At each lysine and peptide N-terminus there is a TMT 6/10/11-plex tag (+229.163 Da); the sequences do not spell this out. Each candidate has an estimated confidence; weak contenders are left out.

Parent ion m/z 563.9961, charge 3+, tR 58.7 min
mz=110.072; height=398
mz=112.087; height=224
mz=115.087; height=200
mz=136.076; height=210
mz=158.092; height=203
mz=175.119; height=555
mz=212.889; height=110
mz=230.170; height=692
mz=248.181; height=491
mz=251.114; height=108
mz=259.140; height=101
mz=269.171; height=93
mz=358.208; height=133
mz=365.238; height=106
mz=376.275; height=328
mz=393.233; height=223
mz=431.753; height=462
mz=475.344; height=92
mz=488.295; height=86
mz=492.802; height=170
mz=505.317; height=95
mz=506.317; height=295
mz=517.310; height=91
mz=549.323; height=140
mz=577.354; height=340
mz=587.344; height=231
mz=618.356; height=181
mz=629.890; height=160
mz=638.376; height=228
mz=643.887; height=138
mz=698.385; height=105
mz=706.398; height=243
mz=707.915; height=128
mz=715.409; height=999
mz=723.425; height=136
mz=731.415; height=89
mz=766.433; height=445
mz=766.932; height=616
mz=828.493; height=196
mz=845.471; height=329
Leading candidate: YLAERIPTLQTR
Conf.: confident, 99%
Molecular formula: C73[13C]4H129N20[15N]O21
Calculated mass: 1688.9776 Da
Mass error: -6.6 ppm
Explained intensity: 63%
Cleavages seen: 11 of 11
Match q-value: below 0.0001
Organism: Equus caballus
Measured neutral mass: 1688.966 Da
Explained peaks:
mz=110.072; height=398; annotation=?
mz=112.087; height=224; annotation=imm(R-NH3)
mz=115.087; height=200; annotation=?
mz=136.076; height=210; annotation=imm(Y)
mz=158.092; height=203; annotation=y1-NH3
mz=175.119; height=555; annotation=y1
mz=212.889; height=110; annotation=?
mz=230.170; height=692; annotation=whole tag
mz=248.181; height=491; annotation=?
mz=251.114; height=108; annotation=?
mz=259.140; height=101; annotation=y2-NH3
mz=269.171; height=93; annotation=?
mz=358.208; height=133; annotation=y6^2+
mz=365.238; height=106; annotation=a1
mz=376.275; height=328; annotation=?
mz=393.233; height=223; annotation=b1
mz=431.753; height=462; annotation=b5^2+
mz=475.344; height=92; annotation=?
mz=488.295; height=86; annotation=b6^2+
mz=492.802; height=170; annotation=y8^2+
mz=505.317; height=95; annotation=?
mz=506.317; height=295; annotation=b2
mz=517.310; height=91; annotation=y4
mz=549.323; height=140; annotation=?
mz=577.354; height=340; annotation=b3
mz=587.344; height=231; annotation=b8^2+
mz=618.356; height=181; annotation=y5
mz=629.890; height=160; annotation=?
mz=638.376; height=228; annotation=?
mz=643.887; height=138; annotation=b9^2+
mz=698.385; height=105; annotation=y6-NH3
mz=706.398; height=243; annotation=b4
mz=707.915; height=128; annotation=b10^2+
mz=715.409; height=999; annotation=y6
mz=723.425; height=136; annotation=?
mz=731.415; height=89; annotation=?
mz=766.433; height=445; annotation=?
mz=766.932; height=616; annotation=?
mz=828.493; height=196; annotation=y7
mz=845.471; height=329; annotation=b5-NH3

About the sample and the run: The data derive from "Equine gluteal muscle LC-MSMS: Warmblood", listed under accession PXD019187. Sample source (organism): Equus caballus. Recorded for this sample: strain: Warmblood; material: gluteus medius muscle; mixed groups: myofibrillar myopathy and control horses in one TMT10 set; extract: RIPA buffer protein extract, tryptic peptides. Protease used: trypsin. Measured on Q Exactive HF.